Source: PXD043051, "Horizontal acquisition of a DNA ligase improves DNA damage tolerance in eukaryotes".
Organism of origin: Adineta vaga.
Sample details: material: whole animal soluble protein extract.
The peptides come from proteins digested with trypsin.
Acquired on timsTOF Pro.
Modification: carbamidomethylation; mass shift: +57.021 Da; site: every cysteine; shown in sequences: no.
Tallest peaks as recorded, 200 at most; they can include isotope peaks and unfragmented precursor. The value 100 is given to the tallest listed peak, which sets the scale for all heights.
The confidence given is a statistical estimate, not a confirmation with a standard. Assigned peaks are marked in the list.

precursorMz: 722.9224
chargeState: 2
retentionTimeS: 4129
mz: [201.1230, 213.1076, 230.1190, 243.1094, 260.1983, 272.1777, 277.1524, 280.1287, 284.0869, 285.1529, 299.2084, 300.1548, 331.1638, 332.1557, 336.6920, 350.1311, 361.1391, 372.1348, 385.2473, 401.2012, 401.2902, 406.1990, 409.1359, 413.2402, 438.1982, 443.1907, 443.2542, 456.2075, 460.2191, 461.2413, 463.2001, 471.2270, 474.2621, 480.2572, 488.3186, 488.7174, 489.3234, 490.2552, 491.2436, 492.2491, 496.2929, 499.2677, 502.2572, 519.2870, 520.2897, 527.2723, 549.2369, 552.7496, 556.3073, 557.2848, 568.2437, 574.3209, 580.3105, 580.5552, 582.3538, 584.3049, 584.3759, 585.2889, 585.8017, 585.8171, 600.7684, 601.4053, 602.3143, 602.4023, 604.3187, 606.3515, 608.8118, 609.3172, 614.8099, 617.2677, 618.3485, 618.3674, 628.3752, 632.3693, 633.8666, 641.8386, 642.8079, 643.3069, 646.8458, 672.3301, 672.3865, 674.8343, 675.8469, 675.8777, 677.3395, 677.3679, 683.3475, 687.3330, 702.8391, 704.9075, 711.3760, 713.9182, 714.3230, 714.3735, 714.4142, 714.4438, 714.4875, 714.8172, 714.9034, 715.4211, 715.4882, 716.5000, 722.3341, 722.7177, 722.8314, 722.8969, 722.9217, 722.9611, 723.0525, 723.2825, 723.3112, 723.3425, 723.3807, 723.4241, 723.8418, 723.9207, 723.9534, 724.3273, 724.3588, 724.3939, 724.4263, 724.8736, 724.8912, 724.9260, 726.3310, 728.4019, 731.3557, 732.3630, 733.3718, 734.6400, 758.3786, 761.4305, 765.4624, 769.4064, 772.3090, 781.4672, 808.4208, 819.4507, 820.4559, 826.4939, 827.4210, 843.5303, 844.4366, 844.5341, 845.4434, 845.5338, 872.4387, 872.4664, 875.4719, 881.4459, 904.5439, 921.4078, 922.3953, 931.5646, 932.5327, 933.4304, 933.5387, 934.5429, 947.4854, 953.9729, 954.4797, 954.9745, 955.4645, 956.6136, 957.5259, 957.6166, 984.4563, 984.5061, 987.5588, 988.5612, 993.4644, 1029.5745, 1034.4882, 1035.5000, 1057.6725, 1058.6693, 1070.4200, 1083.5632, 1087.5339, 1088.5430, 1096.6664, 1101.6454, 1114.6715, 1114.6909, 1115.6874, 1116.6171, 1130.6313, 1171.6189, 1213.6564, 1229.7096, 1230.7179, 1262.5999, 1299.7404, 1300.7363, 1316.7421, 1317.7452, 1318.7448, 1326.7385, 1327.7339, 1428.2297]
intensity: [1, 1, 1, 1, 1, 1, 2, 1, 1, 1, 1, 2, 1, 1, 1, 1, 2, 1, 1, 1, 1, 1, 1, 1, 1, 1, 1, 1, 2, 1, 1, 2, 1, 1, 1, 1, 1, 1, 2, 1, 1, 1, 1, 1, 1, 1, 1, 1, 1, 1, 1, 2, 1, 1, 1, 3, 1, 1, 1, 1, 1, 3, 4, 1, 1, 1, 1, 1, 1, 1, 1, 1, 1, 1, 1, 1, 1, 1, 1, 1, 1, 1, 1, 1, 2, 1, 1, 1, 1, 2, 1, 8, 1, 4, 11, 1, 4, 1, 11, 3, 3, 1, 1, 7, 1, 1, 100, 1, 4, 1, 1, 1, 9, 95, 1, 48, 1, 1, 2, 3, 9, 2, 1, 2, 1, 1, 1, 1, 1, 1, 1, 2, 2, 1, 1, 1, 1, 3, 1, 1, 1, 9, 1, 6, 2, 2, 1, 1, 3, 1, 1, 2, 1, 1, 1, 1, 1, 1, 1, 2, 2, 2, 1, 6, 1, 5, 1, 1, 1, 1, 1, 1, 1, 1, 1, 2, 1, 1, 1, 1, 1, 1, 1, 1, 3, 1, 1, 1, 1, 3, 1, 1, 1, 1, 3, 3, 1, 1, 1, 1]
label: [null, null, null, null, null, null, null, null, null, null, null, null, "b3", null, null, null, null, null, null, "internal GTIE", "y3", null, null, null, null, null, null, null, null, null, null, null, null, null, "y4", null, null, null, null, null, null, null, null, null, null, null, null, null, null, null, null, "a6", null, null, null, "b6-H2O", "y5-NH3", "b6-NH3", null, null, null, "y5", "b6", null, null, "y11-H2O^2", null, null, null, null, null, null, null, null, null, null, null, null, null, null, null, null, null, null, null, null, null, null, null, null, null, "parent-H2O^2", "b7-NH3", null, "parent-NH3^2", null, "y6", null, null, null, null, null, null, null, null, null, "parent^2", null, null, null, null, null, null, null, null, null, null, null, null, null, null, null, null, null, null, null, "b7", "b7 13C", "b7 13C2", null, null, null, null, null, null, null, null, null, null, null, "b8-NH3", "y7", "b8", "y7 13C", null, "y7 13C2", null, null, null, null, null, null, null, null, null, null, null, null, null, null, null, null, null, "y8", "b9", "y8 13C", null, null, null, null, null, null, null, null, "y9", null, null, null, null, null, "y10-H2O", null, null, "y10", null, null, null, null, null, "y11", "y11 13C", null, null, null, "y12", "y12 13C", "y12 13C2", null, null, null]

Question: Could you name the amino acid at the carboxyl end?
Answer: R (arginine).

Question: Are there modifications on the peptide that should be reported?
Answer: No, nothing to report.

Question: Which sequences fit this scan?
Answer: KSDGTIELLSILR, probability 99%
Likely also present: RPLSAFFLFSQDERPDIK (3+, m/z 722.72): 260.20 = y2, 628.38 = y5, 672.39 = b6, 819.45 = b7, 932.53 = b8, 1087.53 = y9